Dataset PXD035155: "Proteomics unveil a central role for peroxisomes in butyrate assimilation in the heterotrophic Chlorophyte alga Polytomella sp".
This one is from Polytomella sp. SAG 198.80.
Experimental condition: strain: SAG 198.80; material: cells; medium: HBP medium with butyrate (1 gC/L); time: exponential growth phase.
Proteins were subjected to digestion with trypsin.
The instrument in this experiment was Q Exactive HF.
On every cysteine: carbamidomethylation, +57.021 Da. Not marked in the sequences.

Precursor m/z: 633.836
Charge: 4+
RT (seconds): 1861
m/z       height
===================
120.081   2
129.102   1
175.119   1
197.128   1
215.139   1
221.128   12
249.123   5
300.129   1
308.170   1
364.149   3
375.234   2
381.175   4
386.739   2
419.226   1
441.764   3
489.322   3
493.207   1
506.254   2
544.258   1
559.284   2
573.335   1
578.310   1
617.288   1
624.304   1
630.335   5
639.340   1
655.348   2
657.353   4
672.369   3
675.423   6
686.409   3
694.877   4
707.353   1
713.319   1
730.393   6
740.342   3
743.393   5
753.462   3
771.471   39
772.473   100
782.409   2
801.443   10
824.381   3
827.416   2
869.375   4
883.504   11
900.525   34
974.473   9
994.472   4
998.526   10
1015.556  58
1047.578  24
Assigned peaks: 573.335 (y5), 686.409 (y6 +L), 801.443 (y7 +D), 900.525 (y8 +V), 1047.578 (y9 +F), 694.877 (y13++), 730.393 (y14++ +A), 974.473 (b10), 743.393 (b16++), 129.102 (y1-H2O), 441.764 (y8-H2O++), 657.353 (y12-H2O++), 827.416 (b9-H2O), 300.129 (internal AGGN), 120.081 (Imm-F)
Peptide candidates:
#1 TKAGELSGTEVAGGNIFVDLNSKPK (probable, 90%)
Calculated mass: 2531.3231 Da; Explained intensity: 26%; Protein match: RRM domain-containing protein (PPAR00522_LOCUS21286, A0A7S0VK70); Protein positions: 299-323; Measured neutral mass: 2531.315 Da; Order not shown by the fragments: T1-E10, G13-I16, N21-K25